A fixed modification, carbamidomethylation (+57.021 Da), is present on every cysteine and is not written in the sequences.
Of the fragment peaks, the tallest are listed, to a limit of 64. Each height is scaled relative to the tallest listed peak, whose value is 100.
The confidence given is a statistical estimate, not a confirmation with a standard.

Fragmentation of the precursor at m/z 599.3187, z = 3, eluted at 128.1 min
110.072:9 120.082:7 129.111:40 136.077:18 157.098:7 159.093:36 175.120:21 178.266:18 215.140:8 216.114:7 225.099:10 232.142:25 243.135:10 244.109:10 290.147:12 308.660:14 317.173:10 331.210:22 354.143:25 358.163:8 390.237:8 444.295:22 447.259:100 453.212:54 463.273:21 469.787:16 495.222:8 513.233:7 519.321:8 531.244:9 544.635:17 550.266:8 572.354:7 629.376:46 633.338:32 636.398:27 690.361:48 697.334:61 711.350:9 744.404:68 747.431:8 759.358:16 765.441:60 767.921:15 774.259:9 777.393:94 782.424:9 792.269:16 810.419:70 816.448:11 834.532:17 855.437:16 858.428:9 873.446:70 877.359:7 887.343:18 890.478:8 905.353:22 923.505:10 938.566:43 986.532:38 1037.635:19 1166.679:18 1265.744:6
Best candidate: SHEVPFILEDGQIVGR - 99%
Monoisotopic mass: 1794.9264 Da
Matched intensity: 40%
Cleavages seen: 14 of 15
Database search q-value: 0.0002
From protein: 2`-deoxycytidine 5`-triphosphate deaminase protein (dcd, Q2KCU3)
Position in protein: 313-328
Species: Rhizobium etli
Residues whose order the peaks leave open: S1-H2
Marked peaks:
110.072	imm H
120.082	imm F
175.120	y1
225.099	b2
232.142	y2
331.210	y3
354.143	b3
358.163	int LED
444.295	y4
453.212	b4
550.266	b5
572.354	y5
629.376	y6
697.334	b6
744.404	y7
782.424	a7
810.419	b7
855.437	y8-H2O
873.446	y8
923.505	b8
986.532	y9

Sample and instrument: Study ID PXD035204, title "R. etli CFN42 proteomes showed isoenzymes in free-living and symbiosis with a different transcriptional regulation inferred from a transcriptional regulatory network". The biological material was derived from Rhizobium etli CFN 42. Experimental condition: strain: CFN42; material: bacteroids from root nodules; setting: symbiosis with Phaseolus vulgaris; time: 18 days post-inoculation. The digestion used trypsin. Spectra were recorded on LTQ using HCD fragmentation.